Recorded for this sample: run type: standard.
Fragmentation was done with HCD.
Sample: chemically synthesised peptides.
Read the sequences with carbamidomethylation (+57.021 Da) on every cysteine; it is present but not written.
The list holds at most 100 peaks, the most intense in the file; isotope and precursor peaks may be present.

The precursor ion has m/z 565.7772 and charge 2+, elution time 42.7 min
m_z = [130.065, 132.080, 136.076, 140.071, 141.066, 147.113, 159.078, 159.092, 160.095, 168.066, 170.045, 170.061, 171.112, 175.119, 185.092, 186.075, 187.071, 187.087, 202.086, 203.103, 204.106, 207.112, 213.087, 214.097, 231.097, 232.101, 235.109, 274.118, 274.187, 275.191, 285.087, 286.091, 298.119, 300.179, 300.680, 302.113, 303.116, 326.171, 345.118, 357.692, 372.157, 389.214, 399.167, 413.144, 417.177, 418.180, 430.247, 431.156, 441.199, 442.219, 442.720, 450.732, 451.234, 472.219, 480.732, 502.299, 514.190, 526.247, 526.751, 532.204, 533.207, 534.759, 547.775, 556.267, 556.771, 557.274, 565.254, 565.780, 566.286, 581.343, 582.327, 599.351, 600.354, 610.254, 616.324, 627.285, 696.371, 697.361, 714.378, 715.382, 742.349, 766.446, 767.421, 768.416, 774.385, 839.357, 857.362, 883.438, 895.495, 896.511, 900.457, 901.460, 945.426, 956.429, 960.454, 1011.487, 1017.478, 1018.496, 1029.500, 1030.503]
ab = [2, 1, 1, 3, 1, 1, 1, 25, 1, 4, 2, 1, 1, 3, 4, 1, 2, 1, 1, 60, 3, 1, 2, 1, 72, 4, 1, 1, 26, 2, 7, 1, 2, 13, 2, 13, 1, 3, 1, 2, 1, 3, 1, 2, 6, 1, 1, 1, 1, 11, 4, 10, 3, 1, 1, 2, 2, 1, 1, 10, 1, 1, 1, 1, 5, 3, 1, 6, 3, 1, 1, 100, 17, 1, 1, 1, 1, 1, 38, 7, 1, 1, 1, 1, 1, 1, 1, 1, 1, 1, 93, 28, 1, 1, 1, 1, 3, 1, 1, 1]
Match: TEWDPLDVR [secure, 99%]
Elemental formula: C50H75N13O17 | Monoisotopic mass: 1129.5404 Da | Intensity explained: 91% | Bonds covered: 8 of 8 | Stretches of unproven order: none
Identified fragments:
- y1 +R, 175.12
- y2 +V, 274.19
- y3 +D, 389.21
- y4 +L, 502.30
- y5 +P, 599.35
- y5^2, 300.18
- y6 +D, 714.38
- y6^2, 357.69
- y7 +W, 900.46
- y7^2, 450.73
- y8 +E, 1029.50
- b2 +TE, 231.10
- b3 +W, 417.18
- b4 +D, 532.20
- b7 +PLD, 857.36
- b8 +V, 956.43
- y5-H2O, 581.34
- y5-NH3, 582.33
- y6-H2O, 696.37
- y7-NH3, 883.44
- y7-NH3^2, 442.22
- y8-H2O, 1011.49
- b2-H2O, 213.09
- b3-H2O, 399.17
- b4-H2O, 514.19
- b7-H2O, 839.36
- a2, 203.10
- precursor-H2O^2, 556.77
- precursor^2, 565.78
- WD-CO internal, 274.12
- WD internal, 302.11
- DPL internal, 326.17
- EWD-H2O internal, 413.14
- EWD internal, 431.16
- DPLD internal, 441.20
- W immonium, 159.09
- W immonium M+1, 160.10
- a2 M+1, 204.11
- b2 M+1, 232.10
- y2 M+1, 275.19
- y5^2 M+1, 300.68
- WD internal M+1, 303.12
- b3 M+1, 418.18
- y7-NH3^2 M+1, 442.72
- y7^2 M+1, 451.23
- b4 M+1, 533.21
- precursor-H2O^2 M+1, 557.27
- precursor^2 M+1, 566.29
- y5 M+1, 600.35
- y6 M+1, 715.38
- y7 M+1, 901.46
- y8 M+1, 1030.50